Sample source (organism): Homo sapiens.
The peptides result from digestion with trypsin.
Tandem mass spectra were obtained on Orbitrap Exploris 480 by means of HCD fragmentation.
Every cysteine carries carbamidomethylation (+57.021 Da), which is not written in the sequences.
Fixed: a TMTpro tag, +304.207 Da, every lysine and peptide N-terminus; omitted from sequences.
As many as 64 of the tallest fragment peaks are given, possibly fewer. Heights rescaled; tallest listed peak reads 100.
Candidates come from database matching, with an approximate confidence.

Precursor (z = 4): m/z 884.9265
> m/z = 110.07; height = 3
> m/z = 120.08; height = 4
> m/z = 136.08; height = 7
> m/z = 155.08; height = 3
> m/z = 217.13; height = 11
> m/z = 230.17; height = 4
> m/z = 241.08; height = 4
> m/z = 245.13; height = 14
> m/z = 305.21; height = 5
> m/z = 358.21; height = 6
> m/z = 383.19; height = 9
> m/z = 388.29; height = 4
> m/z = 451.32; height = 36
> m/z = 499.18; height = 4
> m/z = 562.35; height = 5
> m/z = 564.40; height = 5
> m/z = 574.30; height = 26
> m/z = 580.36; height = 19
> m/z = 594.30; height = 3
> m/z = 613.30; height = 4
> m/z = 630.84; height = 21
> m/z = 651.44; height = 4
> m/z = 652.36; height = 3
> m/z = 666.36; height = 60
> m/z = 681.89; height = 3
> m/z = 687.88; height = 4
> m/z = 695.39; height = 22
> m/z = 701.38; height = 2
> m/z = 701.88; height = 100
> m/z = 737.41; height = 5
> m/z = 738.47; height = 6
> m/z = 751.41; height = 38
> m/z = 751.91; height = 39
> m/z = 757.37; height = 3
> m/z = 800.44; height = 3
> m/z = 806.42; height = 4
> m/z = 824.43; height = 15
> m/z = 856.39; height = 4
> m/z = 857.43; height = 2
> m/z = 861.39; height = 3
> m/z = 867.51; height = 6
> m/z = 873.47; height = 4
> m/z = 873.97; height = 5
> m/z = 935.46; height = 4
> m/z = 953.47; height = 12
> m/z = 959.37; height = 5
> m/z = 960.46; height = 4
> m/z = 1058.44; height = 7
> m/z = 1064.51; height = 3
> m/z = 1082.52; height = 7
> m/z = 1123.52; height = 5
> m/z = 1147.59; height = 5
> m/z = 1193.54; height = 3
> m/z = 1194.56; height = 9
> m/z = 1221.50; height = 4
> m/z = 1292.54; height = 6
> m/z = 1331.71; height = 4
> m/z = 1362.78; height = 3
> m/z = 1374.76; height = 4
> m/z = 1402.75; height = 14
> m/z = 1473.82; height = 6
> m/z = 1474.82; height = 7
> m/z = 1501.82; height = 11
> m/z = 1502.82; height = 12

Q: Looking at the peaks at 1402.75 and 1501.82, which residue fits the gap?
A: The gap comes to 99.07. The residue that fits is valine (V), residue mass 99.07.

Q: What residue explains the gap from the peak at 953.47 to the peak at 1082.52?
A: A residue mass of 129.04, that of glutamate (E), matches the observed gap of 129.05.

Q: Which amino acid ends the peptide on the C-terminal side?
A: K (lysine).

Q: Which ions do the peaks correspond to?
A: 120.08 = F immonium, 217.13 = int PF-CO, 245.13 = int PF, 305.21 = intact tag, 358.21 = int PFL, 451.32 = y1+, 562.35 = y2-H2O+, 574.30 = b7++, 580.36 = y2+, 630.84 = b8++, 666.36 = b9++, 695.39 = y3+, 701.88 = b10++, 751.41 = b11++, 751.91 = b11++ 13C, 806.42 = y4-H2O+, 824.43 = y4+, 873.47 = b13++, 873.97 = b13++ 13C, 935.46 = y5-H2O+, 953.47 = y5+, 1064.51 = y6-H2O+, 1082.52 = y6+, 1147.59 = b7+, 1193.54 = y7-H2O+, 1331.71 = b9+, 1374.76 = a10+, 1402.75 = b10+, 1473.82 = a11+, 1474.82 = a11+ 13C, 1501.82 = b11+, 1502.82 = b11+ 13C

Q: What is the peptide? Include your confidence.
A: IRAEEEDLAAVPFLAS[Phospho]DNEEEEDEK 99%

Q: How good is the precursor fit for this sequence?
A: Theoretical m/z 884.9258; mass error +0.8 ppm.

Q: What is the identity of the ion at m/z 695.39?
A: You are looking at y3+ at m/z 695.39, which corresponds to the last 3 residues (DEK), charge 1+.

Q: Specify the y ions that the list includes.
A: y1, y2, y3, y4, y5 and y6.

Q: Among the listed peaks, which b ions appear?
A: b7, b8, b9, b10, b11 and b13.